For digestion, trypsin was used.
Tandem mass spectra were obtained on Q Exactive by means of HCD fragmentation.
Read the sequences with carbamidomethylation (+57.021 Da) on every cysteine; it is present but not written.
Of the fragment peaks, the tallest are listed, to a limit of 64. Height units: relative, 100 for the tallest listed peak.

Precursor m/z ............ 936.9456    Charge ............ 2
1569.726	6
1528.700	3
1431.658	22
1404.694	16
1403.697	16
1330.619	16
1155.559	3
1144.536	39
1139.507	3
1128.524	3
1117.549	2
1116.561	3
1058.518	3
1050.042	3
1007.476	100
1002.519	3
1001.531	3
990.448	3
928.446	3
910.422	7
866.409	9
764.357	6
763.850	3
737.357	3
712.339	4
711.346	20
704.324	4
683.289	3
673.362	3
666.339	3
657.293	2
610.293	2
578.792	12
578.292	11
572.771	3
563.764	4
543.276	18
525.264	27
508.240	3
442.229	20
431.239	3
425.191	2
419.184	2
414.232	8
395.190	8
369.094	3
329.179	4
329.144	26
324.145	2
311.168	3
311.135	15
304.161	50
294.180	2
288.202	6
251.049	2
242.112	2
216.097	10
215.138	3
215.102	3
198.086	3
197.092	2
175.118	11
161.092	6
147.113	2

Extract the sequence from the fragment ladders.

With a charge of 2+, the precursor at m/z 936.9456 amounts to 1871.877 Da as a neutral molecule.

The y series goes from the C-terminus, and its starting value is water plus a proton (19.018):
y1 175.118: +156.100 = R
y2 304.161: +129.043 = E
y3 419.184: +115.023 = D
y ion 910.422: +491.238 = unidentified residues
y ion 1007.476: +97.054 = P
y ion 1144.536: +137.060 = H
y ion 1330.619: +186.083 = W
y ion 1431.658: +101.039 = T
The gap from the last y ion to the whole peptide (MH+) is 441.23, which corresponds to unidentified residues

b series, read from the N-terminus, starting from a proton (1.007):
b2 215.102: +214.095 = a gap that could be D + V
b3 329.144: +114.042 = N
b4 442.229: +113.085 = L/I
b5 543.276: +101.047 = T
b7 866.409: +323.133 = a gap that could be H + W
b ion 1569.726: +703.317 = unidentified residues
From: last b ion; to: whole peptide (MH+ - H2O); difference: 285.15 = a gap that could be E + R, or V + W

Sequence with mass gaps: [gap 214.095]NLTWHP[gap 491.238]DER. L stands for leucine or isoleucine, which have the same mass.

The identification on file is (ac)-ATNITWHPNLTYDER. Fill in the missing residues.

- (ac)-AT: calculated 214.095, observed 214.095
- NLTY: calculated 491.238, observed 491.238
Total: 1871.880 Da calculated, 1871.877 Da from the precursor.

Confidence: confident, 99%
Labelled peaks:
y1 175.118
b2-H2O 197.092
internal-TN-H2O 198.086
b2 215.102
internal-IT 215.138
internal-TN 216.097
y2 304.161
b3-H2O 311.135
internal-TNI-H2O 311.168
internal-WH 324.145
b3 329.144
internal-TNI 329.179
a4 414.232
y3 419.184
internal-TWH 425.191
b4 442.229
b5-H2O 525.264
b5 543.276
y9-H2O 2+ 563.764
y9 2+ 572.771
y10-NH3 2+ 657.293
internal-PNLTYD 704.324
b6-H2O 711.346
y12-NH3 2+ 764.357
b7 866.409
y7 910.422
y8-NH3 990.448
y8 1007.476
y9 1144.536
y10 1330.619
y11 1431.658
b13 1569.726